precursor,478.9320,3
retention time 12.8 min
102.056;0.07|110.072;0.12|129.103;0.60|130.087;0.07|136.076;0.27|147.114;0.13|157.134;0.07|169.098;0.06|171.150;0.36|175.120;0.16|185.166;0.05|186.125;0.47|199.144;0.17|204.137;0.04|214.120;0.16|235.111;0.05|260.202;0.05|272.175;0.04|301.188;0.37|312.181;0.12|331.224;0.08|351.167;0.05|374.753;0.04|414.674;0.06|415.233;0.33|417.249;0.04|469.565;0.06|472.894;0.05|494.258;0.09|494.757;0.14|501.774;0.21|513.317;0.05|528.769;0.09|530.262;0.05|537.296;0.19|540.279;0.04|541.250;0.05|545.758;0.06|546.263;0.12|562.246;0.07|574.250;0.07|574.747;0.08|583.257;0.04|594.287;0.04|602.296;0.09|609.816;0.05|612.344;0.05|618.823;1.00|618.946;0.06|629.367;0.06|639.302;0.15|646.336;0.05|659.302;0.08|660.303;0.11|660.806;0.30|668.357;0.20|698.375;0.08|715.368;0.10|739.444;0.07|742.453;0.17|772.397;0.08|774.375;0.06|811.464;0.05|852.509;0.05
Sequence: VVYASSLASPERR
Posterior probability: 99%
Modified residues: none; Molecular formula: C62H103N19O20; Calculated monoisotopic mass: 1433.7627 Da; Error: +8.0 ppm; Explained intensity: 39%; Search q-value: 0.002; Species: Acididesulfobacillus acetoxydans; Residues whose order the peaks leave open: S5-E11
Annotated peaks: immonium E (102.056); immonium Y (136.076); a2+ (171.150); y1+ (175.120); b2+ (199.144); y2+ (331.224); b4-H2O+ (415.233); y9++ (501.774); y10-NH3++ (528.769); y10++ (537.296); y11-H2O++ (609.816); y11++ (618.823); y12++ (668.357); y6-NH3+ (698.375)

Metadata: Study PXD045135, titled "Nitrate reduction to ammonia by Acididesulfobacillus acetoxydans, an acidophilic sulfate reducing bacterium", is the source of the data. Sample: Acididesulfobacillus acetoxydans. Experimental condition: strain: DSM 29876; material: cells; medium: anoxic basal medium with glycerol and yeast extract; time: mid-exponential phase; treatment: nitrate as electron acceptor (20 mM nitrate). Digestion enzyme: trypsin. Mass spectrometer: Orbitrap Exploris 480. Fragmentation method: HCD.